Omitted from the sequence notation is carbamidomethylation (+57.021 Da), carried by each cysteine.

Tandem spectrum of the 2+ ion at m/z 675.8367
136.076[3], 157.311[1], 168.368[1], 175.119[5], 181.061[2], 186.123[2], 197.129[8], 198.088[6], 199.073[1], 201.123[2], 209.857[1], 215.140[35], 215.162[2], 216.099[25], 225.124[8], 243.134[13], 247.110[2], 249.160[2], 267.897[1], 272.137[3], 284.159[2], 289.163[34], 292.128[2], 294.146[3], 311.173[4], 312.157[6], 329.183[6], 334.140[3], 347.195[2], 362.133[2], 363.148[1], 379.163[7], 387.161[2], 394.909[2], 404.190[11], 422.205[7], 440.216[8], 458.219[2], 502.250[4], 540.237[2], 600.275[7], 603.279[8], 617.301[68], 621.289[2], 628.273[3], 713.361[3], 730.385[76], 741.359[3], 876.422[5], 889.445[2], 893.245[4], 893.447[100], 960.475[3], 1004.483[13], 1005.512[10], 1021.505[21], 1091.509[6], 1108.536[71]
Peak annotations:
y7: 893.447
y6: 730.385
y9: 1108.536
y5: 617.301
a2: 215.140
y2: 289.163
int(SQ): 216.099
y8: 1021.505
y8-17: 1004.483
b2: 243.134
y3: 404.190
b2-18: 225.124
b5-18: 603.279
b4-18: 440.216
y5-17: 600.275
int(SQY): 379.163
b3-18: 312.157
int(SQ-18): 198.088
int(LSQ): 329.183
y9-17: 1091.509
y1: 175.119
y7-17: 876.422
int(LSQ-18): 311.173
y8-18(2+): 502.250
y2-17: 272.137
y6-17: 713.361
immonium Y: 136.076
y3-17: 387.161
int(LS): 201.123
b5: 621.289
int(QY): 292.128
Potential peptides: {"ELSQYINVDNR": "firm, 99%"}
Modifications: none
Error: +1.0 ppm
Share of listed intensity explained: 88%
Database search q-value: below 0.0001
Observed mass: 1349.659 Da
Residues whose order the peaks leave open: E1-L2, N7-V8

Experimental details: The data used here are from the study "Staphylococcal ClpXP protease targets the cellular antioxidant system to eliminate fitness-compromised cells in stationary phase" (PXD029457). Species of origin: Staphylococcus aureus. The digest was prepared with trypsin. Mass spectrometer: Orbitrap Fusion Lumos.